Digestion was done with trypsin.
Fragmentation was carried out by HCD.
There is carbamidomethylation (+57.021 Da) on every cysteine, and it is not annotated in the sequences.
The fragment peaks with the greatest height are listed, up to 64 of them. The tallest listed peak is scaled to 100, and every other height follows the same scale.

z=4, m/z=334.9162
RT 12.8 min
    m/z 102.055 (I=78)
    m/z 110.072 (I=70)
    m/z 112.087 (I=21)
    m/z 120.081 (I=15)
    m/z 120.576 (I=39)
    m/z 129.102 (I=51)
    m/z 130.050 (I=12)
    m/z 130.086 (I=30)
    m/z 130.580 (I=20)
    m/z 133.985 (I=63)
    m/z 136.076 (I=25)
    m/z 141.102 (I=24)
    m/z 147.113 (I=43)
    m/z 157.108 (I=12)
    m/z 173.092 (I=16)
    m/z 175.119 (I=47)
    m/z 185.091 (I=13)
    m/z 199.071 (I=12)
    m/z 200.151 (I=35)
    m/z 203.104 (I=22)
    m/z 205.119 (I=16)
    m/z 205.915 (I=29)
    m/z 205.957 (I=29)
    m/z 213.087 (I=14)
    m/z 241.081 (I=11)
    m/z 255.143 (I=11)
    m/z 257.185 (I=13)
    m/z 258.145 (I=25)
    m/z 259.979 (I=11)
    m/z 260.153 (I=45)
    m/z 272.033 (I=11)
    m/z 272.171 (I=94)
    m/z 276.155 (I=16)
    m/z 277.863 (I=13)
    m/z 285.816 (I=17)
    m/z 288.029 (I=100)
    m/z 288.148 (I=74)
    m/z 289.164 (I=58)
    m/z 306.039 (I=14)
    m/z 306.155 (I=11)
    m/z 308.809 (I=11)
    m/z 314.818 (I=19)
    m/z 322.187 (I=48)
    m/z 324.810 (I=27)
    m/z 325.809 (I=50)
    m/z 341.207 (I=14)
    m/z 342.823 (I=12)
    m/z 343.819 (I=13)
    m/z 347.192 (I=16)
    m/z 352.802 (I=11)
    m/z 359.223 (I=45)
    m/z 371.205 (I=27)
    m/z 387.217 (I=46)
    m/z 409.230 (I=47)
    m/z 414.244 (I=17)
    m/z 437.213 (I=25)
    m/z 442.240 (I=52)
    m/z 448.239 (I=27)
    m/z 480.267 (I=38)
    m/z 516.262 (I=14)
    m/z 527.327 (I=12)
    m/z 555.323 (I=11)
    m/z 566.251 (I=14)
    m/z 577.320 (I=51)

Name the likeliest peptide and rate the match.
RMVEEDPAHPR
Probability: 0.99
Close rivals: -

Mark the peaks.
102.06 E immonium, 110.07 H immonium, 112.09 R-NH3 immonium, 157.11 y1-H2O, 175.12 y1, 205.12 y3 2+, 255.14 y2-NH3, 260.15 a2, 272.17 y2, 288.15 b2, 289.16 y5 2+, 306.16 internal PAH, 359.22 a3, 387.22 b3, 409.23 y3, 480.27 y4, 516.26 b4, 577.32 y5

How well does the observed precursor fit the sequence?
By calculation the m/z is 334.9161, which means an error of +0.2 ppm.